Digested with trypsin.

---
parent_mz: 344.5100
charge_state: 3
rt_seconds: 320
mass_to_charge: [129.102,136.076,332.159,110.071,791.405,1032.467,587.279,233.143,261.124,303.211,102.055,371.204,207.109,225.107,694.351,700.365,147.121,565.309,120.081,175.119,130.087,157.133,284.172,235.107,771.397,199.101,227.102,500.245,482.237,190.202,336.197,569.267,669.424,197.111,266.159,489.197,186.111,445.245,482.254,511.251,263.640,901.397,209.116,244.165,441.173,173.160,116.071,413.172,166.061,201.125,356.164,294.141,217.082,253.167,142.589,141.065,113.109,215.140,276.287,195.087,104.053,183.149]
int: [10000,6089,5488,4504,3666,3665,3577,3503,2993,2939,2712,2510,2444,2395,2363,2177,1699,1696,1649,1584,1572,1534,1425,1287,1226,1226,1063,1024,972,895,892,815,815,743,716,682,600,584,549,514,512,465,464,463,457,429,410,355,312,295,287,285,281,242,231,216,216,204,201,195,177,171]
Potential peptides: {"PYALSESHK": "secure, 99%"}
Mods: none
Calculated mass: 1030.5084 Da
Share of listed intensity explained: 53%
Measured neutral mass: 1030.508 Da
Residues the ladder does not order: P1-Y2, H8-K9
Peaks accounted for: {"imm E": 102.055, "imm H": 110.071, "y1-H2O": 129.102, "y1-NH3": 130.087, "imm Y": 136.076, "y2++": 142.589, "b2": 261.124, "y2-H2O": 266.159, "y2": 284.172, "y5++": 294.141, "b3": 332.159, "y3": 371.204, "internal SESH": 441.173, "b4": 445.245, "y4-H2O": 482.237, "y4": 500.245, "y5-H2O": 569.267, "y5": 587.279, "y6": 700.365, "y7": 771.397}